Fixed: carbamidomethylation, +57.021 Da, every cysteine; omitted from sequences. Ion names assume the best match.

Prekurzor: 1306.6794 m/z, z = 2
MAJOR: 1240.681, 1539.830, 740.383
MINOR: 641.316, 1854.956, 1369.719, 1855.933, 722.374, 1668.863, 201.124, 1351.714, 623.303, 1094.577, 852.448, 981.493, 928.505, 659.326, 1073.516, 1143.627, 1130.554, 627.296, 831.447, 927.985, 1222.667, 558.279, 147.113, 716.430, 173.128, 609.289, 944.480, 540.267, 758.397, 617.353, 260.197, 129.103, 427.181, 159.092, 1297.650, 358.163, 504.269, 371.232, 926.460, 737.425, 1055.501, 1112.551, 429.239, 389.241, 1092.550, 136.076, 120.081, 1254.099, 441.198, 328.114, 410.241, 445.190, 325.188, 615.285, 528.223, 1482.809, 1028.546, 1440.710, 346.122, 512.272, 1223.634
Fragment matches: y1 +K at 147.113; y2 +L at 260.197; y3 +E at 389.241; y4 +D at 504.269; y5 +L at 617.353; y6 +V at 716.430; y7 +D at 831.447; y10 +PSK at 1143.627; y11 +P at 1240.681; y12 +E at 1369.719; y13 +I at 1482.809; y14 +G at 1539.830; y15 +E at 1668.863; y16 +W at 1854.956; y16^2+ at 927.985; y19^2+ +ETV at 1092.550; b2 +SI at 201.124; b4 +ID at 429.239; b5 +E at 558.279; b6 +T at 659.326; b7 +V at 758.397; b8 +W at 944.480; b9 +E at 1073.516; b20^2+ at 1112.551; y1-H2O at 129.103; y3-H2O at 371.232; y11-H2O at 1222.667; y12-H2O at 1351.714; b5-H2O at 540.267; b6-H2O at 641.316; b7-H2O at 740.383; b8-H2O at 926.460; b9-H2O at 1055.501; a2 at 173.128; internal-IDE at 358.163; internal-PPSK at 410.241; immonium W at 159.092
Assignment: SIIDETVWEGIEPPSKDVLDELK
Assignment confidence: probable, 90%
Next best: none close
Modifications: none | Calculated mass: 2611.3269 Da | Bond coverage: 18 of 22 | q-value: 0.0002 | Organism: Saccharomyces cerevisiae | Observed mass: 2611.344 Da | Termini: one end was not made by the enzyme | Residues the ladder does not order: S1-I2, I3-D4, P14-K16

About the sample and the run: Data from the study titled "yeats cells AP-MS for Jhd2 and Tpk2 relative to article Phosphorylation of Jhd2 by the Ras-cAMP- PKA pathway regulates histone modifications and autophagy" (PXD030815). This one is from Saccharomyces cerevisiae. The sample: material: affinity-purified protein complexes from cell lysate; medium: YPD rich medium; time: grown to OD600 1.0; extract: anti-FLAG or IgG bead affinity purification, on-bead trypsin digest. The sample was digested using trypsin. The instrument in this experiment was Q Exactive HF; ions were fragmented by HCD.